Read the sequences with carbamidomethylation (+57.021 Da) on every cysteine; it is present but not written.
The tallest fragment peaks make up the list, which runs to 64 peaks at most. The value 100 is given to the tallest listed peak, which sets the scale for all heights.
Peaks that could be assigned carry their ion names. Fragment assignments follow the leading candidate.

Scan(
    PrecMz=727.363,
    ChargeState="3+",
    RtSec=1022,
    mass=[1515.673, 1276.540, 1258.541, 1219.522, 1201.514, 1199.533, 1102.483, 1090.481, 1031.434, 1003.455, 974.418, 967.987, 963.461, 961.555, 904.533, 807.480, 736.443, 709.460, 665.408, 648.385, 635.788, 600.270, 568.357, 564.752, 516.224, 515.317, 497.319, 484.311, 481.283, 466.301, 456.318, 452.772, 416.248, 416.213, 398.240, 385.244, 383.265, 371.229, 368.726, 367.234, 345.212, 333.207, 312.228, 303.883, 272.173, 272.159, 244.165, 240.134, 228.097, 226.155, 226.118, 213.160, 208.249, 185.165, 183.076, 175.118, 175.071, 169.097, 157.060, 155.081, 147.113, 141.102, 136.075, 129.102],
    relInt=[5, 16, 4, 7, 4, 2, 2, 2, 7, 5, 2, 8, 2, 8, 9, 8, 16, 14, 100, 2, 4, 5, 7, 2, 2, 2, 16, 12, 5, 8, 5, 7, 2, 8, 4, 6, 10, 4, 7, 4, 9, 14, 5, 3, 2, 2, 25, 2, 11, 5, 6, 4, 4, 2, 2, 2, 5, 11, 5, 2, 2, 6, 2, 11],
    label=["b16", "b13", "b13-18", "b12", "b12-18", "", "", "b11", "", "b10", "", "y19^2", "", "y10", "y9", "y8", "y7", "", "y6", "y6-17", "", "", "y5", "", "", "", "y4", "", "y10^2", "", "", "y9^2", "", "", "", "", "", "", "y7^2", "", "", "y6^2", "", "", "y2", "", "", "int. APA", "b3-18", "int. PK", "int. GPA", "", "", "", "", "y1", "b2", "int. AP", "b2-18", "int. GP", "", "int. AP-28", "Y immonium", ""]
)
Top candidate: SSAPATHTSYSEGPAAPAPKPR
Confidence: confident
Runners-up: none close
Formula: C94H146N28O32 | Backbone bonds with an ion: 13 of 21 | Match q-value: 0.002 | From protein: LIM domain-binding protein 3 (LDB3, O75112) | Protein positions: 375-396 | Protein's organism: Homo sapiens | Precursor neutral mass: 2179.067 Da | Termini: one end was not made by the enzyme

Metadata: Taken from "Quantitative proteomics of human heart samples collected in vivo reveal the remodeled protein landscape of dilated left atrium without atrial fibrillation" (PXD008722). This one is from Homo sapiens. Sample details: material: right atrium biopsy; clinical group: mitral valve regurgitation; fraction: 12. The peptides result from digestion with trypsin. Fragmentation: HCD; instrument: Q Exactive.